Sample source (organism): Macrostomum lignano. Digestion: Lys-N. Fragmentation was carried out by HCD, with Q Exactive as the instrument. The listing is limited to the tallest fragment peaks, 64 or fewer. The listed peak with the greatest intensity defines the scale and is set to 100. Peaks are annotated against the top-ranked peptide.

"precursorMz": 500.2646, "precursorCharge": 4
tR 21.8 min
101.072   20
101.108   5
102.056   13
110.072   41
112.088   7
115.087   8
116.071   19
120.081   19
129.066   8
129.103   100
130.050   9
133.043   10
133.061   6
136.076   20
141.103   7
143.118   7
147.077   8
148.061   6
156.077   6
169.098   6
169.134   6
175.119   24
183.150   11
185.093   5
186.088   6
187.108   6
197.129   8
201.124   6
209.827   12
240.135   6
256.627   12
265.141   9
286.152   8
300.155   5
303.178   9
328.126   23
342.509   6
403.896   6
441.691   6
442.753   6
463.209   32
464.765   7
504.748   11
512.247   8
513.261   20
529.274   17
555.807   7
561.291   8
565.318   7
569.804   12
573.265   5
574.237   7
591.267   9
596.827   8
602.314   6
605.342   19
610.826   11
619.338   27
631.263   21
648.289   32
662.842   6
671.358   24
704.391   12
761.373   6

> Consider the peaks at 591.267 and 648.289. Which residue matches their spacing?
Here the gap is 57.022, a match for glycine (G) with its residue mass of 57.021.

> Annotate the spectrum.
immonium Q 101.072; a1 101.108; immonium E 102.056; immonium R-NH3 112.088; immonium C(cam) 133.043; y1 175.119; int GQ 186.088; b4-NH3++ 256.627; b4++ 265.141; y2-NH3 286.152; y2 303.178; b8+++ 342.509; y3 463.209; b8-NH3++ 504.748; b4-NH3 512.247; b8++ 513.261; b4 529.274; b9-NH3++ 561.291; y9++ 565.318; b9++ 569.804; y4-NH3 574.237; y4 591.267; b10-NH3++ 610.826; b10++ 619.338; y5-NH3 631.263; y5 648.289; y11-NH3++ 662.842; y11++ 671.358; b12++ 704.391; y6 761.373

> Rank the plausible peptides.
KREDQPDRIVIGQC[+57.0215]QR
Confidence: almost certain